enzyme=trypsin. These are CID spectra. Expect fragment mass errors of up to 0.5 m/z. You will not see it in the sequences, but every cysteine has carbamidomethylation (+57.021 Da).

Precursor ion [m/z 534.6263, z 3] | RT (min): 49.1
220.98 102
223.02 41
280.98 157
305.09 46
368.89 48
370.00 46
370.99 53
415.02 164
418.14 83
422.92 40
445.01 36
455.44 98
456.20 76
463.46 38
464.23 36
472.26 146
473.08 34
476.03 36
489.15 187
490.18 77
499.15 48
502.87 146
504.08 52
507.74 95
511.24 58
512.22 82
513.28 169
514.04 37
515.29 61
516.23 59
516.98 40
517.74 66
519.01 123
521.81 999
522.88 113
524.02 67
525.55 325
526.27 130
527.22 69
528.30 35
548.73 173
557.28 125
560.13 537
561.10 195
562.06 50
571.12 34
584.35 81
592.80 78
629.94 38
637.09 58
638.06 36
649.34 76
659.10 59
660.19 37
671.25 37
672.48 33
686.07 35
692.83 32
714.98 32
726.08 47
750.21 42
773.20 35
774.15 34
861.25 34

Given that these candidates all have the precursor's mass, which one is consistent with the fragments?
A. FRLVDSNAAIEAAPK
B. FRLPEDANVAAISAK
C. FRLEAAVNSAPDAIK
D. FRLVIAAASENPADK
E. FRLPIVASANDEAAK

FRLPEDANVAAISAK, option B.

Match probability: 99%
Annotation: 305.09: y3; 415.02: b7++; 418.14: y4; 472.26: b8++; 489.15: y5; 490.18: y5 isotope; 521.81: b9++; 548.73: b10-NH3++ or b10-H2O++; 557.28: b10++; 560.13: y6; 561.10: y6 isotope; 773.20: y8